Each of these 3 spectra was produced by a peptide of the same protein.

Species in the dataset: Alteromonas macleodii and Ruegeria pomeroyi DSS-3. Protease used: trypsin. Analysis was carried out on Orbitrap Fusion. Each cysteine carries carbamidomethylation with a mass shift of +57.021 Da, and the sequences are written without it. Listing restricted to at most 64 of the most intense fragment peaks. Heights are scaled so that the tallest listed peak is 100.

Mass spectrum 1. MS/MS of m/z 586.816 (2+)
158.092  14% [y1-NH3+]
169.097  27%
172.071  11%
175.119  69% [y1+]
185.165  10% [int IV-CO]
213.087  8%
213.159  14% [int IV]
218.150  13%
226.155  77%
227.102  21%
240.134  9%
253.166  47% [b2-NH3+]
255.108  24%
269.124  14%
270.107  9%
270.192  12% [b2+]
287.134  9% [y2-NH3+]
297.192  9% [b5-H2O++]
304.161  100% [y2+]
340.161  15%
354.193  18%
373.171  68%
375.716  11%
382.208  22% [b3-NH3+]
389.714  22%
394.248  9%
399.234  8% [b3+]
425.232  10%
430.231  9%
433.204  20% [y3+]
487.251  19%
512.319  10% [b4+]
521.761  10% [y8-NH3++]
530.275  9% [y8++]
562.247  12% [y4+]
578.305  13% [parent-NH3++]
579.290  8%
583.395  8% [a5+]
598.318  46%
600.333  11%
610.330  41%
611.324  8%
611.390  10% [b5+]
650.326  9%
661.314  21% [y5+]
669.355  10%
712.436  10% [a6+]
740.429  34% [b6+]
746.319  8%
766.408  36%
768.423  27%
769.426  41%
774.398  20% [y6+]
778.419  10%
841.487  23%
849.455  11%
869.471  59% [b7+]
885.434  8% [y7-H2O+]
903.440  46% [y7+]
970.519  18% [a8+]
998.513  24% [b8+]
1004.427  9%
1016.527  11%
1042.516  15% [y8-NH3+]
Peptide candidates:
1. IREIVEEER	almost certain, 99%
Apparently also in the isolation window: NGTEPALGPDAK, charge 2, m/z 585.29; its peaks: b2+ 172.071, y2+ 218.150, y4+ 430.231, y5+ 487.251, y6+ 600.333, y8+ 768.423

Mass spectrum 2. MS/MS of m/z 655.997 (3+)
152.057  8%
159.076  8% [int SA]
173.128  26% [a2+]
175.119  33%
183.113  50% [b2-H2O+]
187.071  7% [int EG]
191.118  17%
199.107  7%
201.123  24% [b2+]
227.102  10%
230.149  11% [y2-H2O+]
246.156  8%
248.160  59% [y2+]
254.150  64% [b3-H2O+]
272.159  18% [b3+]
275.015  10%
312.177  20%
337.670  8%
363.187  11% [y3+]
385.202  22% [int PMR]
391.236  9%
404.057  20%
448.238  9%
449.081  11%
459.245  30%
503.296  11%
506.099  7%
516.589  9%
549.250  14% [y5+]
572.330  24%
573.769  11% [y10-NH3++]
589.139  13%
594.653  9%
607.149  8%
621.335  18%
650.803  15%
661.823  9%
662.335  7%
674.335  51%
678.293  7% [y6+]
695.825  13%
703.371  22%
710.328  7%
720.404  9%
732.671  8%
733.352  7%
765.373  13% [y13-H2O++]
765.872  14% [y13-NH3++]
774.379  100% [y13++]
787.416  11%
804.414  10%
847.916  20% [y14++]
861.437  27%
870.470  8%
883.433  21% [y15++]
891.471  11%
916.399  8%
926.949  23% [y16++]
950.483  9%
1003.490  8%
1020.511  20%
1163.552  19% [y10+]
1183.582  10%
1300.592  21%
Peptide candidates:
1. LSAFPMRPPYKEGEDTK	almost certain, 99%

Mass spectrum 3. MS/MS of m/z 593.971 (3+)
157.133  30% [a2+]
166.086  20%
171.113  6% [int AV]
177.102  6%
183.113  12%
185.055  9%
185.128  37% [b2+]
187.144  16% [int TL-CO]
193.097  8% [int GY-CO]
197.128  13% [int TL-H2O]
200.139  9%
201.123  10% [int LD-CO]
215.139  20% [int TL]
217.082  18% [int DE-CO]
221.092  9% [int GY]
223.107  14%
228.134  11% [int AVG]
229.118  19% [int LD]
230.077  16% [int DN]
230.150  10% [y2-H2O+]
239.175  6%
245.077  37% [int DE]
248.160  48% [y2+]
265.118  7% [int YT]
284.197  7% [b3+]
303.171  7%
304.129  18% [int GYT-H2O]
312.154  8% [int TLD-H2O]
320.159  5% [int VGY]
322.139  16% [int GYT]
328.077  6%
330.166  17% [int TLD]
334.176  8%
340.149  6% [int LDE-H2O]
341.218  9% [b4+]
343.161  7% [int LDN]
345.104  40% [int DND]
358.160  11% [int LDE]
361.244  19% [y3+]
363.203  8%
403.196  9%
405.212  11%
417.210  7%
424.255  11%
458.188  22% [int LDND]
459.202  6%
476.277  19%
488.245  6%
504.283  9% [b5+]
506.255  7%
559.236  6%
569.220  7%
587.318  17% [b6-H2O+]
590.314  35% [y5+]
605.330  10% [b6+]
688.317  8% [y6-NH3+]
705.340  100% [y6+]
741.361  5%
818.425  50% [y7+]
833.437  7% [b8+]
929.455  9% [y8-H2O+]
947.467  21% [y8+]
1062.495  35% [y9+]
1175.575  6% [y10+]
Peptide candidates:
1. LAVGYTLDELDNDITK	almost certain, 99%

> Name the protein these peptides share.
Carbamoyl phosphate synthase large chain (carB, Q5LUX9, Ruegeria pomeroyi).

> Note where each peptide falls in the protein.
LAVGYTLDELDNDITK (339-354), IREIVEEER (488-496), LSAFPMRPPYKEGEDTK (909-925).

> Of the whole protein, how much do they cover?
The peptides cover 42 of the 1122 residues, i.e. 4%.